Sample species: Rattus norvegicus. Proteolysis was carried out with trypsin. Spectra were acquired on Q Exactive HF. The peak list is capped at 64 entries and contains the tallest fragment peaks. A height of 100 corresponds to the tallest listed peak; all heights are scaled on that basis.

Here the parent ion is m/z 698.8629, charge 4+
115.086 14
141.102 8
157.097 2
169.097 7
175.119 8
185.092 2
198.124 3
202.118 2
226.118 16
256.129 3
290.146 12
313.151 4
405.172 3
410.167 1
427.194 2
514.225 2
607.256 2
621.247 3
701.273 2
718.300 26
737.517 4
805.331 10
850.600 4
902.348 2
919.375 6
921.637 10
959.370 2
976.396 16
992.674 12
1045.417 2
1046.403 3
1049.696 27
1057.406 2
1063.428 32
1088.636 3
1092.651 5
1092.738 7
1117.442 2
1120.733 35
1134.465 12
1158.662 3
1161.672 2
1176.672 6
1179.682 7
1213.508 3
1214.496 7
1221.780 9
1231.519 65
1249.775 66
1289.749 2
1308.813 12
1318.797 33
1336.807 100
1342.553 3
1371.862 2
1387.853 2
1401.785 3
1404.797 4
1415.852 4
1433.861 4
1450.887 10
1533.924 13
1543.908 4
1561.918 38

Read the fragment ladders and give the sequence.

The neutral mass of the precursor (m/z 698.8629, 4+) is 2791.422 Da.

y ladder (C-terminus first), start = water + proton (19.018):
y1 175.119: +156.101 = R
y2 290.146: +115.027 = D
y3 405.172: +115.026 = D
y5 621.247: +216.075 = maybe D + T, or E + S; order not shown
y6 718.300: +97.053 = P
y7 805.331: +87.031 = S
y8 919.375: +114.044 = N
y9 976.396: +57.021 = G
y10 1063.428: +87.032 = S
y11 1134.465: +71.037 = A
y12 1231.519: +97.054 = P
Last y ion to MH+: 1560.91 = an unassigned stretch

b fragments, read from the N-terminus, starting with one proton (1.007):
b1 737.517: +736.510 = K(+304.21) with the terminal +304.21
b2 850.600: +113.083 = L/I
b3 921.637: +71.037 = A
b4 992.674: +71.037 = A
b5 1049.696: +57.022 = G
b6 1120.733: +71.037 = A
b7 1249.775: +129.042 = E
b8 1336.807: +87.032 = S
b9 1433.861: +97.054 = P
b10 1561.918: +128.057 = Q

Partial sequence: (+304.21)-K(+304.21)LAAGAESPQPASGNSP(216.075 Da)DDR. I and L are not distinguished.

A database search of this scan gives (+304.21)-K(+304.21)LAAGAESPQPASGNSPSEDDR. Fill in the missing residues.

216.075 = SE (calculated 216.075)
Peptide mass: 2791.423 Da (calculated).

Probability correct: 0.99
Labelled peaks: b8 1336.807, b7 1249.775, y12 1231.519, b10 1561.918, b6 1120.733, b8-H2O 1318.797, y10 1063.428, b5 1049.696, y6 718.300, y9 976.396, PQ internal 226.118, a10 1533.924, a8 1308.813, y11 1134.465, y2 290.146, b4 992.674, b3 921.637, y7 805.331, a7 1221.780, PA-CO internal 141.102, y1 175.119, y12-NH3 1214.496, a6 1092.738, PA internal 169.097, y8 919.375, b2 850.600, b9 1433.861, b1 737.517, b10-H2O 1543.908, b9-H2O 1415.852, SPQ internal 313.151, PAS internal 256.129, y12-H2O 1213.508, PQ-CO internal 198.124, y10-NH3 1046.403, y5 621.247, y3 405.172, y13-NH3 1342.553, y12-H2O++ 607.256, SP internal 185.092, PASGNS internal 514.225, y10-H2O 1045.417, y8-NH3 902.348, y6-NH3 701.273, y9-NH3 959.370, SP-CO internal 157.097, PASGN internal 427.194, y11-NH3 1117.442